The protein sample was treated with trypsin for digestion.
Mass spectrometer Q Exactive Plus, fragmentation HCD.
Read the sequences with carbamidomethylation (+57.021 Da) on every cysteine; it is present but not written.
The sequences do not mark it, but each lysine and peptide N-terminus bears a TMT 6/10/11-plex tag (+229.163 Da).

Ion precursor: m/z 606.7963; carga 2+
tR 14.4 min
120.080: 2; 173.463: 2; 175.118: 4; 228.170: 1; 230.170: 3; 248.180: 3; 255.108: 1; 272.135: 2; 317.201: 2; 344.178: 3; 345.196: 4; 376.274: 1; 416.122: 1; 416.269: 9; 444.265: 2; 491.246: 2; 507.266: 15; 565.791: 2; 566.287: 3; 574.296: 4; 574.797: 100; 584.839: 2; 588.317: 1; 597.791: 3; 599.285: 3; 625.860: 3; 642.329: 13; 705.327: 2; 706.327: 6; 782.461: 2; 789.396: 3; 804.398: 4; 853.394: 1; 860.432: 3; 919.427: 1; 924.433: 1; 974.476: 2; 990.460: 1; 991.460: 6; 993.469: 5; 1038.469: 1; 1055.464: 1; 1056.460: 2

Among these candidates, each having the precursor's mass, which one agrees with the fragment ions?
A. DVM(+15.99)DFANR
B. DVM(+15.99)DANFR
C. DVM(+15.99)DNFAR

A

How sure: 99%
Identified fragments:
- 175.118: y1
- 507.266: y4
- 345.196: b1
- 444.265: b2
- 706.327: b4
- 853.394: b5
- 924.433: b6
- 1038.469: b7
- 272.135: y2-NH3
- 705.327: y6-CH4SO
- 804.398: y7-CH4SO
- 642.329: b4-CH4SO
- 789.396: b5-CH4SO
- 860.432: b6-CH4SO
- 974.476: b7-CH4SO
- 317.201: a1
- 416.269: a2
- 574.797: precursor-CH4SO++
- 597.791: precursor-H2O++
- 120.080: immonium F
- 230.170: cleaved tag